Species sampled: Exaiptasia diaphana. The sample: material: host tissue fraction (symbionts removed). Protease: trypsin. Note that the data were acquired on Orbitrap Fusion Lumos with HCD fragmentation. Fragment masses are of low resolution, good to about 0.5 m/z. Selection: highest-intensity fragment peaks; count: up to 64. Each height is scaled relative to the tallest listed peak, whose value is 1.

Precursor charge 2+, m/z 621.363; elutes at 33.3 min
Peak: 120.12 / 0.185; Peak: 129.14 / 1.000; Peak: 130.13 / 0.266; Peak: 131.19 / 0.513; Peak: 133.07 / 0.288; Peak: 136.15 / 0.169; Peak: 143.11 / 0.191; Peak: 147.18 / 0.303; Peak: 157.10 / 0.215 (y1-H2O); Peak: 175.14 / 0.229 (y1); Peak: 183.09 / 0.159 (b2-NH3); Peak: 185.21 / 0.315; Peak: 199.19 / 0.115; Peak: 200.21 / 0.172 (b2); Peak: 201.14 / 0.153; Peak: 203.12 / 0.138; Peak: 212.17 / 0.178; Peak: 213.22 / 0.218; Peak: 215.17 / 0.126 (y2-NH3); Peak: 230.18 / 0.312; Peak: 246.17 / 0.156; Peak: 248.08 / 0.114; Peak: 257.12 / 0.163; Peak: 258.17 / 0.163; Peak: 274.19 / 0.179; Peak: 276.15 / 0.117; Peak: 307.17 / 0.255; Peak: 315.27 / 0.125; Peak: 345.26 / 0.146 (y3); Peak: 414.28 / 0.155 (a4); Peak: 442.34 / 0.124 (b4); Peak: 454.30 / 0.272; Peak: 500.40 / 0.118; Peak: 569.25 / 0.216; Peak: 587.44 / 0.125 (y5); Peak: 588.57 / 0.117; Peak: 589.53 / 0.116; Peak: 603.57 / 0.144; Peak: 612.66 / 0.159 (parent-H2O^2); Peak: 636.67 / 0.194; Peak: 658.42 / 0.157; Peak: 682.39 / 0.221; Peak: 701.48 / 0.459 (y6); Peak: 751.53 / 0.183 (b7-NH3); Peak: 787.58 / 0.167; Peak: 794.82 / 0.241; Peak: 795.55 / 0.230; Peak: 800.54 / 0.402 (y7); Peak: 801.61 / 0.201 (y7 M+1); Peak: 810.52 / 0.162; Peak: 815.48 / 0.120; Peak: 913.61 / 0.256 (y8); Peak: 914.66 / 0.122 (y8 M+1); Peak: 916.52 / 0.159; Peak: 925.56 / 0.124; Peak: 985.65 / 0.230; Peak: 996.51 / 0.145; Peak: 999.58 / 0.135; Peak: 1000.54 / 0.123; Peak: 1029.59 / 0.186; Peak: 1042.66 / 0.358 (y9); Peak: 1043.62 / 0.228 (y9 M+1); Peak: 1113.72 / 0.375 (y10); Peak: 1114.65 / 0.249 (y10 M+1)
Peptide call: KAEIVNLEIGR
Match probability: 0.99
Calculated mass: 1240.7139 Da | Explained intensity: 33% | Backbone bonds with an ion: 8 of 10 | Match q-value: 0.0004 | Protein: BRO1 domain-containing protein (A0A913YFW3) | Species: Exaiptasia diaphana